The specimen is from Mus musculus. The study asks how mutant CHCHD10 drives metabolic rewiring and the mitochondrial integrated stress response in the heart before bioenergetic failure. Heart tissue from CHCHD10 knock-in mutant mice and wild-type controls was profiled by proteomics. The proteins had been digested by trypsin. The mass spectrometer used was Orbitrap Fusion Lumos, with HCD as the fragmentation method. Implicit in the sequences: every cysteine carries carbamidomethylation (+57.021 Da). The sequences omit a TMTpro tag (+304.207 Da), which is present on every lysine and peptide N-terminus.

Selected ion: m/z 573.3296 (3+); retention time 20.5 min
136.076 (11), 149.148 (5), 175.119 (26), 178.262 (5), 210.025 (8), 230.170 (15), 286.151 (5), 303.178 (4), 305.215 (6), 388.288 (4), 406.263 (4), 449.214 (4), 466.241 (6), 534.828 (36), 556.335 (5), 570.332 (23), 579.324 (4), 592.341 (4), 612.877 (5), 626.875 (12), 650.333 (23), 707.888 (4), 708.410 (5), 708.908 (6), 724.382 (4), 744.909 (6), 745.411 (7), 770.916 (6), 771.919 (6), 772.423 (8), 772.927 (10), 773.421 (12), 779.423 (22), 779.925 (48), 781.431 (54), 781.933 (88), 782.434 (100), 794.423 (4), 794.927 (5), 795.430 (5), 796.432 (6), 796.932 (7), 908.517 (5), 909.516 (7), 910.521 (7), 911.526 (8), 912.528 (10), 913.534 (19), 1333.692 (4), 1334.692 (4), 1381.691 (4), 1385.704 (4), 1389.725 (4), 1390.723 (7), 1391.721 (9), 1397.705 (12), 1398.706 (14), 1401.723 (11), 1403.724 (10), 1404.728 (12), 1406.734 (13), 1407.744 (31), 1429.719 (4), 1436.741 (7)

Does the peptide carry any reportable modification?
Nope.

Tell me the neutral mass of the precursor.
With 1.00728 as the proton mass, (m/z − 1.00728) × 3 = 1716.967 Da.

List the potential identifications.
TEDGKIYQR (99%)

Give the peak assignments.
y1+ 175.119; y2+ 303.178; y3+ 466.241; y4+ 579.324; y6++ 534.828; y7++ 592.341; b1+ 406.263; b3+ 650.333; b5++ 570.332; b6++ 626.875; b7++ 708.410; y2-NH3+ 286.151; y3-NH3+ 449.214; imm(Y) 136.076; whole tag 305.215; b7++ M+1 708.908

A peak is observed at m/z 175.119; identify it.
The ion observed at m/z 175.119 is y1+. It represents the last residue (R), charge 1+.

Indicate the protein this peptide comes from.
Succinate dehydrogenase [ubiquinone] flavoprotein subunit, mitochondrial (Sdha, Q8K2B3), residues 163 to 171.

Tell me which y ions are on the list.
y1, y2, y3, y4, y6 and y7.